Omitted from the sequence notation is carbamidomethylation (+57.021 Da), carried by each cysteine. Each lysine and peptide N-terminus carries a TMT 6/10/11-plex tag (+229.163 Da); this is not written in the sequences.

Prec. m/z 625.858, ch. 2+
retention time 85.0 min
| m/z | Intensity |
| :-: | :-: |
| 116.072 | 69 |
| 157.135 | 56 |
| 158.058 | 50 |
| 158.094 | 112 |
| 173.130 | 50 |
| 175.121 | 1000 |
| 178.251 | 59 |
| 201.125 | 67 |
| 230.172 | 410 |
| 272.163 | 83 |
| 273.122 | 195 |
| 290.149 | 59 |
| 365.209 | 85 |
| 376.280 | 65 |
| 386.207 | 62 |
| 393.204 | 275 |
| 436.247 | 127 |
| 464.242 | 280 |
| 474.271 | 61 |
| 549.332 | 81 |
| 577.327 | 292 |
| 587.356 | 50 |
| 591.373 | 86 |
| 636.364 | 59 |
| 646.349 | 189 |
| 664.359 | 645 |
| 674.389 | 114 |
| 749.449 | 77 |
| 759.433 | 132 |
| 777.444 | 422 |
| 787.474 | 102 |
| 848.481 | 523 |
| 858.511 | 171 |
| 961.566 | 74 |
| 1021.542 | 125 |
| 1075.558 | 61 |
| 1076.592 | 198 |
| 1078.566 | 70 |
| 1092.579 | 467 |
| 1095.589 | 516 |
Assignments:
175.121,y1
290.149,y2
474.271,y4
587.356,y5
674.389,y6
787.474,y7
858.511,y8
393.204,b1
464.242,b2
577.327,b3
664.359,b4
777.444,b5
848.481,b6
961.566,b7
1076.592,b8
158.094,y1-NH3
273.122,y2-NH3
386.207,y3-NH3
646.349,b4-H2O
759.433,b5-H2O
365.209,a1
436.247,a2
549.332,a3
636.364,a4
749.449,a5
173.130,internal LS-CO
201.125,internal LS
272.163,internal ALS
230.172,intact tag
Best hit: M[Dioxidation]ALSLAIDR
Estimated probability: 90%
Mods: dioxidation on M1
Elemental formula: C50[13C]4H96N13[15N]O17S
Backbone bonds with an ion: 8 of 8
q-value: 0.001
Protein match: Extracellular solute-binding protein family 5 (Dhaf_3016, B8FZX8)
Protein positions: 312-320
Organism: Desulfitobacterium hafniense
Order not fixed by the main ion series: none

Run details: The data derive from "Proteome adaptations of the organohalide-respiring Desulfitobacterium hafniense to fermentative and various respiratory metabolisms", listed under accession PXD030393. Origin (species): Desulfitobacterium hafniense DCB-2. Sample details: strain: DCB-2; material: cells; extract: OFF-Gel peptide fraction; fraction: 06. Protease: trypsin. The instrument in this experiment was Orbitrap Fusion Lumos; ions were fragmented by HCD.